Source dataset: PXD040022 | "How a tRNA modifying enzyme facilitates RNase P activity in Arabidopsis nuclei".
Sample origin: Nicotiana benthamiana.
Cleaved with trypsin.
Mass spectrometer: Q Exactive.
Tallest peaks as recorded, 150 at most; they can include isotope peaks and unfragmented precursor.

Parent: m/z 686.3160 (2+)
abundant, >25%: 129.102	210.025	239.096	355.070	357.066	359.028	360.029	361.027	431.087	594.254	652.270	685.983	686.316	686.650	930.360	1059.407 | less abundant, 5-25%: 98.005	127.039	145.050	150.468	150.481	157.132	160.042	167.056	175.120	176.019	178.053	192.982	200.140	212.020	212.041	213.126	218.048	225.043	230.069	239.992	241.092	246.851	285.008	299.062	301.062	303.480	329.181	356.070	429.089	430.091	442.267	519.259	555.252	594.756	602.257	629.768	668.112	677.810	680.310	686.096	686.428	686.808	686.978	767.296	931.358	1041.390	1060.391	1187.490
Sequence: IAKEYDSEC(+57.02)TR (0.99)
Mods: carbamidomethylation on C9 | Chemical formula: C56H90N16O22S | Explained intensity: 33% | Measured neutral mass: 1370.617 Da
Peak labels: 157.132 is a2 | 175.120 is y1 | 329.181 is internal-AKE | 442.267 is b4 | 594.254 is y9^2+ | 594.756 is y9^2+ isotope | 629.768 is y10^2+ | 652.270 is y5 | 677.810 is parent-NH3^2+ | 686.316 is parent^2+ | 767.296 is y6 | 930.360 is y7 | 931.358 is y7 isotope | 1041.390 is y8-H2O | 1059.407 is y8 | 1187.490 is y9